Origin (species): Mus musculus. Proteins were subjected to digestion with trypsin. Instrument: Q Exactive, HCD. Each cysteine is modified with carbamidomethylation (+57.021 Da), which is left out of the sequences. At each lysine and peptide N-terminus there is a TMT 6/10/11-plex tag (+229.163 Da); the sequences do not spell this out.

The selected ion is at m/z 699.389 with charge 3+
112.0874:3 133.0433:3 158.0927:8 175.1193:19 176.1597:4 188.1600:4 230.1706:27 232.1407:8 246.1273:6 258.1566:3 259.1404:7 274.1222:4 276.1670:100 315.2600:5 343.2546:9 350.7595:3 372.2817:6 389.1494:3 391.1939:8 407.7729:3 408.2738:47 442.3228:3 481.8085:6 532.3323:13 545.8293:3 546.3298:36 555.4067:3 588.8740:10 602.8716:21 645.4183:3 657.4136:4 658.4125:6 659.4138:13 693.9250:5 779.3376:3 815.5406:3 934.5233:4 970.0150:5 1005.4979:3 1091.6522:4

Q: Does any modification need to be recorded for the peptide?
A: Negative.

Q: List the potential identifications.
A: LKDFELLCLDDTR, probability 99%

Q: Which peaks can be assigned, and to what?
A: {"y1": 175.12, "y2": 276.17, "y3": 391.19, "y6": 779.34, "y8": 1005.50, "b1": 343.25, "b2++": 350.76, "b3": 815.54, "b3++": 408.27, "b4++": 481.81, "b5": 1091.65, "b5++": 546.33, "b6++": 602.87, "b7++": 659.41, "y1-NH3": 158.09, "y2-H2O": 258.16, "y2-NH3": 259.14, "a1": 315.26, "int. LC-CO": 246.13, "int. LC": 274.12, "int. CLD": 389.15, "immonium R-NH3": 112.09, "immonium C(cam)": 133.04, "intact tag": 230.17}